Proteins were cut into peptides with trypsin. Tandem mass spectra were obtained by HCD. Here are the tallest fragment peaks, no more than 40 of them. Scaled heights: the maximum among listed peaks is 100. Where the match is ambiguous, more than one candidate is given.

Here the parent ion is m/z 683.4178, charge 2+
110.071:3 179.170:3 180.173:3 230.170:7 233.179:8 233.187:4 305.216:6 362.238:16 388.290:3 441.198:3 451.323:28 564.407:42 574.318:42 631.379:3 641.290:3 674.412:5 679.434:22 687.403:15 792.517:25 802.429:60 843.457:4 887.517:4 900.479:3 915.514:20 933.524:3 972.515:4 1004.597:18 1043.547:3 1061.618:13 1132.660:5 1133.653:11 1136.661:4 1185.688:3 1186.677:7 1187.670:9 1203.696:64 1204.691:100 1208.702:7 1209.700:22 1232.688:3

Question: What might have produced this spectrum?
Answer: (+304.21)-GPDIDIK(+304.21)
Certainty: probable

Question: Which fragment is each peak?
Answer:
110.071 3 none
179.170 3 none
180.173 3 none
230.170 7 none
233.179 8 none
233.187 4 none
305.216 6 intact tag
362.238 16 b1
388.290 3 none
441.198 3 int. PDID
451.323 28 y1
564.407 42 y2
574.318 42 b3
631.379 3 none
641.290 3 none
674.412 5 precursor-H2O++
679.434 22 y3
687.403 15 b4
792.517 25 y4
802.429 60 b5
843.457 4 none
887.517 4 a6
900.479 3 none
915.514 20 b6
933.524 3 none
972.515 4 none
1004.597 18 y6
1043.547 3 none
1061.618 13 none
1132.660 5 none
1133.653 11 none
1136.661 4 none
1185.688 3 none
1186.677 7 none
1187.670 9 none
1203.696 64 none
1204.691 100 none
1208.702 7 none
1209.700 22 none
1232.688 3 none

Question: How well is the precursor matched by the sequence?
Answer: The calculated m/z is 683.4153, so the error is +3.6 ppm.

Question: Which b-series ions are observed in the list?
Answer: b1, b3, b4, b5 and b6.

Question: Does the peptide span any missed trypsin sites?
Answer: Missed cleavages: none.

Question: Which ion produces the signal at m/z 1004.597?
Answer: Assignment for m/z 1004.597: y6, i.e. the last 6 residues (PDIDIK), charge 1+.